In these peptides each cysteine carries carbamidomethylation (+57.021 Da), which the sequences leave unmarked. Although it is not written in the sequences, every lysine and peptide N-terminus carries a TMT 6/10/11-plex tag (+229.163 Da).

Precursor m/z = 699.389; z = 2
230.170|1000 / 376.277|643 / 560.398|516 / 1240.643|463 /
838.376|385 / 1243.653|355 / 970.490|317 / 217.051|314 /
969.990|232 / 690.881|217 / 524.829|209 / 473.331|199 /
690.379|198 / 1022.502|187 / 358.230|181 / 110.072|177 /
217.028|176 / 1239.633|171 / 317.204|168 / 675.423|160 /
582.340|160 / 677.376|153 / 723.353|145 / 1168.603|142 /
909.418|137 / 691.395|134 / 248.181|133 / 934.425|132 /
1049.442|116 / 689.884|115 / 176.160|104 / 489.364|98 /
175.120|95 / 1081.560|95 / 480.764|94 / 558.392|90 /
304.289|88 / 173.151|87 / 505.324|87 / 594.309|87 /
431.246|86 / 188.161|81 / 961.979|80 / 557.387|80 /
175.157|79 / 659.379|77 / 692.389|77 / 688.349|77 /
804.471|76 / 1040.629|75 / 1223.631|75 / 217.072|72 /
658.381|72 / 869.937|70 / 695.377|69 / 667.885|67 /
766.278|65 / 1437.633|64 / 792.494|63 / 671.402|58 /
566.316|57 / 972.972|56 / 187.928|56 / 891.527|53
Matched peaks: 376.277 (y1+), 489.364 (y2+), 560.398 (y3+), 675.423 (y4+), 804.471 (y5+), 317.204 (b1+), 431.246 (b2+), 594.309 (b3+), 723.353 (b4+), 838.376 (b5+), 909.418 (b6+), 1022.502 (b7+), 566.316 (a3+), 690.379 (parent-H2O++), 690.881 (parent-NH3++), 230.170 (cleaved tag)
Best match: SNYEN[+0.9840]ALK
ID confidence: 99%
Molecular formula: C56[13C]8H102N12[15N]2O20 | Calculated monoisotopic mass: 1396.7604 Da | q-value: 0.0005 | Protein: Tetraspanin (Tspan6, A0A8I6A7Q5) | Location: 124-131 | Measured neutral mass: 1396.763 Da

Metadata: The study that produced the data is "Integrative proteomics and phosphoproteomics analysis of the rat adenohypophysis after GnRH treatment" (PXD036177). Organism(s): Rattus norvegicus. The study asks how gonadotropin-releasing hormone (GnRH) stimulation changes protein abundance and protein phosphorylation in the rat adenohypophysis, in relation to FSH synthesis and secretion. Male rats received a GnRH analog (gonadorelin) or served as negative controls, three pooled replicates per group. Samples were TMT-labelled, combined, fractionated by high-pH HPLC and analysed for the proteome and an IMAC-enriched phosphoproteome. For digestion, trypsin was used. MS/MS on Q Exactive HF, fragmentation by HCD.